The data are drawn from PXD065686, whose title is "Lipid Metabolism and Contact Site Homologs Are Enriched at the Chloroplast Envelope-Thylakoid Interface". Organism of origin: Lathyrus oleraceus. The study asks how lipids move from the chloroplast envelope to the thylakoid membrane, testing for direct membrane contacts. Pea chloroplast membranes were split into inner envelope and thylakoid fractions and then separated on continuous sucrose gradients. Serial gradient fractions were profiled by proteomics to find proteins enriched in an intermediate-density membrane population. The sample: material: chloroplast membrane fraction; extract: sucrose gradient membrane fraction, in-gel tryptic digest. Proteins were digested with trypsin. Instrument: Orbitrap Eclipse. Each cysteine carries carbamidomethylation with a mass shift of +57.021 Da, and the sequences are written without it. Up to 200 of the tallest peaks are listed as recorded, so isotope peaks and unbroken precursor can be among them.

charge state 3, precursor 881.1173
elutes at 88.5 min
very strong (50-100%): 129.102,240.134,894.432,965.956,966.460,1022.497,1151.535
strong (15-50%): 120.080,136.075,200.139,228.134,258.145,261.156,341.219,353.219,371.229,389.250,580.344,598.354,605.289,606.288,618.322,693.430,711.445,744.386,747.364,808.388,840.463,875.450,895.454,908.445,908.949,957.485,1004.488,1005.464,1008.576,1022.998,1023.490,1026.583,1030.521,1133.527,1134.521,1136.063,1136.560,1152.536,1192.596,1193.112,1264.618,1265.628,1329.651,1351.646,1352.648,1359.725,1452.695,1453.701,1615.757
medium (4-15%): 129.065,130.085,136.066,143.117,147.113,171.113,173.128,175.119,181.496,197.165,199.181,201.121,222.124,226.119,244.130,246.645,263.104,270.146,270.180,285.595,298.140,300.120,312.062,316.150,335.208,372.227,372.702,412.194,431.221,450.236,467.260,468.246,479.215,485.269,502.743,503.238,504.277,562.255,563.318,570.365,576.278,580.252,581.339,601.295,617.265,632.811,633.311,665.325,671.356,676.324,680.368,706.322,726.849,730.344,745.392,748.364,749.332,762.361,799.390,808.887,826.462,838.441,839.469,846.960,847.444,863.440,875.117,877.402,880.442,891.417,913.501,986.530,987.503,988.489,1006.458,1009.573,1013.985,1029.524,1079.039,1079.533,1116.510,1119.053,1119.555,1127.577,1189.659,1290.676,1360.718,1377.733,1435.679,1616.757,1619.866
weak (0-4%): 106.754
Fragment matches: 147.11 -> y1, 261.16 -> y2, 389.25 -> y3, 504.28 -> y4, 618.32 -> y5, 747.36 -> y6, 894.43 -> y7, 1022.50 -> y8, 1151.54 -> y9, 576.28 -> y9²⁺, 1264.62 -> y10, 632.81 -> y10²⁺, 1351.65 -> y11, 676.32 -> y11²⁺, 1452.70 -> y12, 726.85 -> y12²⁺, 1615.76 -> y13, 808.39 -> y13²⁺, 908.45 -> y15²⁺, 965.96 -> y16²⁺, 1079.04 -> y18²⁺, 1136.06 -> y19²⁺, 1192.60 -> y20²⁺, 258.15 -> b2, 371.23 -> b3, 485.27 -> b4, 598.35 -> b5, 711.45 -> b6, 826.46 -> b7, 913.50 -> b8, 1026.58 -> b9, 1189.66 -> b10, 1377.73 -> b12, 1619.87 -> b14, 129.10 -> y1-H2O, 130.09 -> y1-NH3, 244.13 -> y2-NH3, 372.23 -> y3-NH3, 601.30 -> y5-NH3, 730.34 -> y6-NH3, 877.40 -> y7-NH3, 1004.49 -> y8-H2O, 1005.46 -> y8-NH3, 502.74 -> y8-H2O²⁺, 503.24 -> y8-NH3²⁺, 1133.53 -> y9-H2O, 1435.68 -> y12-NH3, 1013.99 -> y17-NH3²⁺, 240.13 -> b2-H2O, 353.22 -> b3-H2O, 467.26 -> b4-H2O, 468.25 -> b4-NH3, 580.34 -> b5-H2O, 693.43 -> b6-H2O, 1008.58 -> b9-H2O, 1359.73 -> b12-H2O, 680.37 -> b12-H2O²⁺, 570.37 -> a5, 875.12 -> precursor-H2O³⁺, 875.45 -> precursor-NH3³⁺, 173.13 -> SI-CO internal, 200.14 -> LN-CO internal, 201.12 -> SI internal, 228.13 -> LN internal, 298.14 -> IN[+0.9840]S-H2O internal, 316.15 -> IN[+0.9840]S internal, 341.22 -> LNL internal, 479.22 -> N[+0.9840]SIY internal, 120.08 -> imm F, 136.08 -> imm Y, 633.31 -> y10²⁺ M+1, 748.36 -> y6 M+1, 808.89 -> y13²⁺ M+1, 908.95 -> y15²⁺ M+1, 966.46 -> y16²⁺ M+1, 1006.46 -> y8-NH3 M+1, 1009.57 -> b9-H2O M+1, 1079.53 -> y18²⁺ M+1, 1134.52 -> y9-H2O M+1, 1136.56 -> y19²⁺ M+1, 1152.54 -> y9 M+1, 1265.63 -> y10 M+1, 1352.65 -> y11 M+1, 1360.72 -> b12-H2O M+1, 1453.70 -> y12 M+1, 1616.76 -> y13 M+1
Leading candidate: EKLNLIN[+0.9840]SIYTSLEQFENDKNK (confidence 99%)
PTMs: deamidation on N7
Calculated mass: 2640.3283 Da
Share of listed intensity explained: 74%
Bonds covered: 20 of 21